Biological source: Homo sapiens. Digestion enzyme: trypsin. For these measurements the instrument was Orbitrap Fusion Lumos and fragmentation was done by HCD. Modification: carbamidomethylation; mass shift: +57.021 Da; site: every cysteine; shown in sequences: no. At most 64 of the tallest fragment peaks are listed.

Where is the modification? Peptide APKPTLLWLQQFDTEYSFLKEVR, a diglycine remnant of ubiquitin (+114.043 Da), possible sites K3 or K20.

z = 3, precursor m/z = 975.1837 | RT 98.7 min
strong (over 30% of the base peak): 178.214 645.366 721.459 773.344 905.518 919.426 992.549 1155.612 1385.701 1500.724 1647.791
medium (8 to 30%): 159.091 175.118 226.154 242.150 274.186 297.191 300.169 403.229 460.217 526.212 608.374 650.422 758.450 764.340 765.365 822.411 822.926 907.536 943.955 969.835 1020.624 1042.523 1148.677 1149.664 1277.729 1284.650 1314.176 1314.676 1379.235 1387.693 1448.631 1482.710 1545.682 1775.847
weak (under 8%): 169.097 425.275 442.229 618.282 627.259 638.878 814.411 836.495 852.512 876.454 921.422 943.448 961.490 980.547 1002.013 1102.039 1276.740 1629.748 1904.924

The modification must be on K20, not on K3, to fit y7 at 992.549, y8 at 1155.612 and y11 at 1500.724. The residue carrying it is K20: APKPTLLWLQQFDTEYSFLK(+114.04)EVR.

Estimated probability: 99%
Marked peaks: 1155.612: y8; 992.549: y7; 1500.724: y11; 1385.701: y10; 905.518: y6; 721.459: b7; 645.366: y4; 1647.791: y12; 907.536: b8; 1284.650: y9; 758.450: y5; 226.154: PK internal; 1020.624: b9; 403.229: y3; 175.118: y1; 297.191: b3; 1148.677: b10; 1314.676: y20(2+)+i; 274.186: y2; 159.091: imm(W); 1775.847: y13; 650.422: PKPTLL internal; 943.955: y14-H2O(2+)+i; 300.169: LW internal; 608.374: b6; 1314.176: y20(2+); 1482.710: y11-H2O; 425.275: PTLL internal; 1276.740: b11; 638.878: b11(2+); 876.454: b15-NH3(2+); 169.097: b2; 943.448: y14-H2O(2+); 1102.039: y16(2+)
Further peaks fit a co-eluting peptide: GLAEALQMEVKPYNVYITVAYPPDTDTPGFAEENR, charge 4, m/z 975.48; its peaks: 242.150: b3; 442.229: b5; 618.282: y5; 814.411: b8; 919.426: y8; 1042.523: b10; 1448.631: y13; 1545.682: y14